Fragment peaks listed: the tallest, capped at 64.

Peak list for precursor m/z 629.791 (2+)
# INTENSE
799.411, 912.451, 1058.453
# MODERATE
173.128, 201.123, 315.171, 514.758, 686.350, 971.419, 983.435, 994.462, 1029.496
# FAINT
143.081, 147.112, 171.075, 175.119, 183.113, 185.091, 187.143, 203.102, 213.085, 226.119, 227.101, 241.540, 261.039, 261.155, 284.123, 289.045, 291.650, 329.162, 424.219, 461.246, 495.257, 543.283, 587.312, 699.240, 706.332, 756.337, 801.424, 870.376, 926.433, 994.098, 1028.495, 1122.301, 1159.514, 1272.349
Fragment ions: y1 +K at 147.112, y2 +N at 261.155, y3 +Y at 424.219, y4 +A at 495.257, y6 +NM[Oxidation] at 756.337, y7 +N at 870.376, y8 +T at 971.419, y9 +S at 1058.453, y10 +T at 1159.514, b2 +VT at 201.123, y9-CH4SO at 994.462, b2-H2O at 183.113, a2 at 173.128
Leading candidate: VTSTNNM[Oxidation]AYNK (high, 99%)
Formula: C51H83N15O20S
Intensity explained: 33%
Protein match: PDZ and LIM domain protein 5 (PDLIM5, Q96HC4)
Species: Homo sapiens
Measured neutral mass: 1257.567 Da

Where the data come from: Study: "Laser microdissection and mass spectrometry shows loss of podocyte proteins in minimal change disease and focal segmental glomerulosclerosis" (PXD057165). Sample source (organism): Homo sapiens. The digesting enzyme was trypsin. Data acquired on Q Exactive.